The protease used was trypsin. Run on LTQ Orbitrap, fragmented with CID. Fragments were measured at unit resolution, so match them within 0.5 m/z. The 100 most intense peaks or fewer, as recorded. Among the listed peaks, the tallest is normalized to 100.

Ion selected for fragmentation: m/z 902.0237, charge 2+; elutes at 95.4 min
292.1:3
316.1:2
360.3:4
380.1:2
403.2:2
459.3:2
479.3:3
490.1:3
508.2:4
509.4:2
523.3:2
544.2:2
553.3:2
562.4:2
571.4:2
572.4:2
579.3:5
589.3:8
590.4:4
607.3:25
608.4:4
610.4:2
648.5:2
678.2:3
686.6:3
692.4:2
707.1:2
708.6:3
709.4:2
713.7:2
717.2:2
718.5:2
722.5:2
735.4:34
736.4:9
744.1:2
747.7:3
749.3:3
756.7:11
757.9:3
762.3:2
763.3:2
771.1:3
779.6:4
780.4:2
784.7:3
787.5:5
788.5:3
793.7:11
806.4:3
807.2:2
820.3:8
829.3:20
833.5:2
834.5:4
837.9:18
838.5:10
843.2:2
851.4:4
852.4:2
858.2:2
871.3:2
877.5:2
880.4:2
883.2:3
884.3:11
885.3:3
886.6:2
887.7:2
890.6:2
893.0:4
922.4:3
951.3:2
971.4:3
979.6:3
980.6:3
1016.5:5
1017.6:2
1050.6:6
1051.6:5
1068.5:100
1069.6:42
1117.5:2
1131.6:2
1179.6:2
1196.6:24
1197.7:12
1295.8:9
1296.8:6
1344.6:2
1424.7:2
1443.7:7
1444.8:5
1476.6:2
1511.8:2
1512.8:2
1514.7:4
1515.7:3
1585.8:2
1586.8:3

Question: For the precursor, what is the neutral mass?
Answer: With 1.00728 as the proton mass, (m/z − 1.00728) × 2 = 1802.033 Da.

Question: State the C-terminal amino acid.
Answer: Lysine, K.

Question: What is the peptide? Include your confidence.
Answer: KYSEVKPALTNLVAAAK, 0.99

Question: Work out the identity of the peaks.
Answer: 292.1 [b2]; 360.3 [y4]; 490.1 [b4-H2O]; 508.2 [b4]; 509.4 [b4 M+1]; 579.3 [a5]; 589.3 [b5-H2O]; 607.3 [b5]; 608.4 [b5 M+1]; 648.5 [y13 2+]; 735.4 [b6]; 736.4 [b6 M+1]; 756.7 [y15 2+]; 787.5 [y8]; 788.5 [y8 M+1]; 793.7 [b15 2+]; 829.3 [b16 2+ or y16-H2O 2+]; 837.9 [y16 2+]; 893.0 [parent-H2O 2+]; 1016.5 [b9]; 1017.6 [b9 M+1]; 1050.6 [y11-H2O]; 1068.5 [y11]; 1069.6 [y11 M+1]; 1196.6 [y12]; 1197.7 [y12 M+1]; 1295.8 [y13]; 1296.8 [y13 M+1]; 1443.7 [b13]; 1444.8 [b13 M+1]; 1511.8 [y15]; 1512.8 [y15 M+1]; 1514.7 [b14]; 1515.7 [b14 M+1]; 1585.8 [b15]

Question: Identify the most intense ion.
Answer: Identity of m/z 1068.5: y11 - the last 11 residues (PALTNLVAAAK), charge 1+.